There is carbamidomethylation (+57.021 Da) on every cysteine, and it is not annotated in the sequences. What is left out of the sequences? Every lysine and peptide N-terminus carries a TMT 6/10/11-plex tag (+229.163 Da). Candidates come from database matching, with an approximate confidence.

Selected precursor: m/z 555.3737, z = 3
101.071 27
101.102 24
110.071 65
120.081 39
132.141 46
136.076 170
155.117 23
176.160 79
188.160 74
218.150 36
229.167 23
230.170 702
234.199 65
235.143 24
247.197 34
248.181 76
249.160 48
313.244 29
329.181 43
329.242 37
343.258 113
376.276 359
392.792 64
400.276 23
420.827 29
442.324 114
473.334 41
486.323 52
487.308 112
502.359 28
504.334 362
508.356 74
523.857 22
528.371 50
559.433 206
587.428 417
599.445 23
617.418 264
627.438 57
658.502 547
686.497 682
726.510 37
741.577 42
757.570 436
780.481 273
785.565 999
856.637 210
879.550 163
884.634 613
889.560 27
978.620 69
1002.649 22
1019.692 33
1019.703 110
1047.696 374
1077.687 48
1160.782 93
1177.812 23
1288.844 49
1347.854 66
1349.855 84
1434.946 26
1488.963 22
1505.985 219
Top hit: KVVVYLQK
How sure: 99%
Monoisotopic mass: 1663.1005 Da
Precursor error: -0.7 ppm
Share of listed intensity explained: 79%
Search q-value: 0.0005
Species: Homo sapiens
Precursor neutral mass: 1663.099 Da
Residues whose order the peaks leave open: none
Ions assigned: 376.28 is y1, 504.33 is y2, 617.42 is y3, 780.48 is y4, 879.55 is y5, 978.62 is y6, 1077.69 is y7, 587.43 is b1, 686.50 is b2, 785.57 is b3, 884.63 is b4, 1047.70 is b5, 1160.78 is b6, 1288.84 is b7, 486.32 is y2-H2O, 487.31 is y2-NH3, 559.43 is a1, 658.50 is a2, 757.57 is a3, 856.64 is a4, 1019.70 is a5, 101.07 is Imm-Q, 136.08 is Imm-Y, 230.17 is whole tag

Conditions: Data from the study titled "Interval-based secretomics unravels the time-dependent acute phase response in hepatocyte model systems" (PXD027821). Taxonomy: Homo sapiens. Proteins were digested with trypsin. Analysis was carried out on Q Exactive.